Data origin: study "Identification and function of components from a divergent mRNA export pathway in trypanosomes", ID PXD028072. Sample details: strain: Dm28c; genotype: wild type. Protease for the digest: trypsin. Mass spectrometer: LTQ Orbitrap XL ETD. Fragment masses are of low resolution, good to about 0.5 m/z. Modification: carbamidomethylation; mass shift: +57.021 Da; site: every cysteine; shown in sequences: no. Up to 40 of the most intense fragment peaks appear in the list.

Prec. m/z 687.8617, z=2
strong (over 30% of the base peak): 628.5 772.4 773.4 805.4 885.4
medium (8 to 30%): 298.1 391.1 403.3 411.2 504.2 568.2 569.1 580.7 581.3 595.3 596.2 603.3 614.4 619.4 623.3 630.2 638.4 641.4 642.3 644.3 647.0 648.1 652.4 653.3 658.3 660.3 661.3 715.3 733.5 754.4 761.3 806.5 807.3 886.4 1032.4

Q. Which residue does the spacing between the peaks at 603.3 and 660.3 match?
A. That is a gap of 57.0, so it matches glycine (G) (residue mass 57.0).

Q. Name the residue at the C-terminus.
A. K, lysine.

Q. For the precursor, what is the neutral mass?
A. 1373.709 Da [(m/z − 1.00728) × 2].

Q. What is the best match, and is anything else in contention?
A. VDGAFIGFGAGVHK, probability 99%

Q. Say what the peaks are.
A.
568.2 y6+
603.3 b6+
638.4 y13++
660.3 b7+
715.3 y7+
772.4 y8+
773.4 y8+ iso1
885.4 y9+
886.4 y9+ iso1
1032.4 y10+

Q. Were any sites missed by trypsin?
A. None.

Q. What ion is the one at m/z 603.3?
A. For m/z 603.3, the assignment is b6+: the first 6 residues (VDGAFI), charge 1+.